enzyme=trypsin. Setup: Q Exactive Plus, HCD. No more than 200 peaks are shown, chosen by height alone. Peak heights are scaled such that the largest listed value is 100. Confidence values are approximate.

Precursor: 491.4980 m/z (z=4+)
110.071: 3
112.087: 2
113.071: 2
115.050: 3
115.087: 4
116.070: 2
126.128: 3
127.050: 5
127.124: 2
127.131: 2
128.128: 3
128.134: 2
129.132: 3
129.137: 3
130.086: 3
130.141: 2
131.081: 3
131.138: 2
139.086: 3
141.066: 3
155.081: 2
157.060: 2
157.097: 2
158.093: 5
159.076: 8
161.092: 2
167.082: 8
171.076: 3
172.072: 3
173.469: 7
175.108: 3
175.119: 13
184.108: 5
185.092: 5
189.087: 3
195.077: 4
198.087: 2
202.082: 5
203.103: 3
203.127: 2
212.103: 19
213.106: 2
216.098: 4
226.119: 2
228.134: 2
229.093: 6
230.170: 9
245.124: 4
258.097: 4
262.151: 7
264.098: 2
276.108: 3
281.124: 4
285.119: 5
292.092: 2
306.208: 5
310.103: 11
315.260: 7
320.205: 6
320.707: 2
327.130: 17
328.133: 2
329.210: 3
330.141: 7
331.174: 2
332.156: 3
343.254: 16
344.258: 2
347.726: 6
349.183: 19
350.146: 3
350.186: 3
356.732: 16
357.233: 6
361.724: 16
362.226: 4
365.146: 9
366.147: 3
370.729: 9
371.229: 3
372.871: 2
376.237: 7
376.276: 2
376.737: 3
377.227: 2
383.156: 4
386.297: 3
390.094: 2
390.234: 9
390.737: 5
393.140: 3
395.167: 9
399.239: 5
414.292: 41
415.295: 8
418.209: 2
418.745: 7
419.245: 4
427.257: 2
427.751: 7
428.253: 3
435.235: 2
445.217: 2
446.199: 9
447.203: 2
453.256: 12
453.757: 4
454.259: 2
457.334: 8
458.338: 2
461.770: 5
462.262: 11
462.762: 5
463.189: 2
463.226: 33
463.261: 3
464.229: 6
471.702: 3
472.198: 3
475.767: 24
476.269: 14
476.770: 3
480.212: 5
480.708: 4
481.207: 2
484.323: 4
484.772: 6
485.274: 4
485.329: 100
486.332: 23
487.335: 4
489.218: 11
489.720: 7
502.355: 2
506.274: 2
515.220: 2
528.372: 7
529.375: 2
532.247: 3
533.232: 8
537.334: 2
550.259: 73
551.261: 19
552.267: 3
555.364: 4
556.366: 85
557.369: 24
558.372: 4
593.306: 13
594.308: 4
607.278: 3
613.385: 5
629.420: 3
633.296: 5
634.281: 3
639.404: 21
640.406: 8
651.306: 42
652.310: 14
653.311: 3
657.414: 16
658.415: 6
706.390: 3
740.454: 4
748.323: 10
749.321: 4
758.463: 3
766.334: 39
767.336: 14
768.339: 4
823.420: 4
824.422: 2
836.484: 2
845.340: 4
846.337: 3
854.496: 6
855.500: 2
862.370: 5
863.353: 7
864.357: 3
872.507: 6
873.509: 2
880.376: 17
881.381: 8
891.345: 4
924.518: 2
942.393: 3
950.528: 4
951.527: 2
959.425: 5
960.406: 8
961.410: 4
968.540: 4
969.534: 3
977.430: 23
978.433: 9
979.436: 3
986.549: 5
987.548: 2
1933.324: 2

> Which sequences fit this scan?
[TMT6plex]-IAAATTGGNPNDTSNSSR
Match probability: 99%

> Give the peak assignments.
175.12 y1, 262.15 y2, 349.18 y3, 463.23 y4, 550.26 y5, 651.31 y6, 766.33 y7, 880.38 y8, 977.43 y9, 489.22 y9^2, 343.25 b1, 414.29 b2, 485.33 b3, 556.37 b4, 657.41 b5, 758.46 b6, 872.51 b8, 986.55 b9, 158.09 y1-NH3, 245.12 y2-NH3, 331.17 y3-H2O, 332.16 y3-NH3, 445.22 y4-H2O, 446.20 y4-NH3, 532.25 y5-H2O, 533.23 y5-NH3, 633.30 y6-H2O, 634.28 y6-NH3, 748.32 y7-H2O, 862.37 y8-H2O, 863.35 y8-NH3, 959.43 y9-H2O, 960.41 y9-NH3, 480.21 y9-H2O^2, 480.71 y9-NH3^2, 639.40 b5-H2O, 740.45 b6-H2O, 854.50 b8-H2O, 968.54 b9-H2O, 315.26 a1, 386.30 a2, 457.33 a3, 528.37 a4, 629.42 a5, 115.05 int. GG, 131.08 int. TG-CO, 141.07 int. TG-H2O, 159.08 int. TG, 161.09 int. TS-CO, 171.08 int. TS-H2O, 172.07 int. GN, 175.11 int. TT-CO, 184.11 int. NP-CO, 185.09 int. TT-H2O, 189.09 int. TS, 198.09 int. TGG-H2O, 202.08 int. SN, 203.10 int. TT, 212.10 int. NP, 216.10 int. TGG, 229.09 int. GGN, 327.13 int. PND, 330.14 int. TGGN, 112.09 imm. R-NH3, 230.17 tag ion, 126.13 reporter ion, 127.12 reporter ion, 127.13 reporter ion, 128.13 reporter ion, 128.13 reporter ion, 129.13 reporter ion, 129.14 reporter ion, 130.14 reporter ion, 131.14 reporter ion, 213.11 int. NP isotope, 328.13 int. PND isotope, 344.26 b1 isotope, 350.19 y3 isotope, 415.30 b2 isotope, 447.20 y4-NH3 isotope, 458.34 a3 isotope, 464.23 y4 isotope, 481.21 y9-NH3^2 isotope, 486.33 b3 isotope, 487.34 b3 2nd isotope, 489.72 y9^2 isotope, 529.38 a4 isotope, 551.26 y5 isotope, 552.27 y5 2nd isotope, 557.37 b4 isotope, 558.37 b4 2nd isotope, 640.41 b5-H2O isotope, 652.31 y6 isotope, 653.31 y6 2nd isotope, 658.42 b5 isotope, 749.32 y7-H2O isotope, 767.34 y7 isotope, 768.34 y7 2nd isotope, 855.50 b8-H2O isotope, 864.36 y8-NH3 isotope, 873.51 b8 isotope, 881.38 y8 isotope, 961.41 y9-NH3 isotope, 978.43 y9 isotope, 979.44 y9 2nd isotope, 987.55 b9 isotope

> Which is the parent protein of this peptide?
3-hydroxybutyryl-CoA dehydrogenase-like protein (CTHT_0029120, G0S824, Chaetomium thermophilum), residues 153 to 170.

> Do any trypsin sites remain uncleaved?
No missed sites.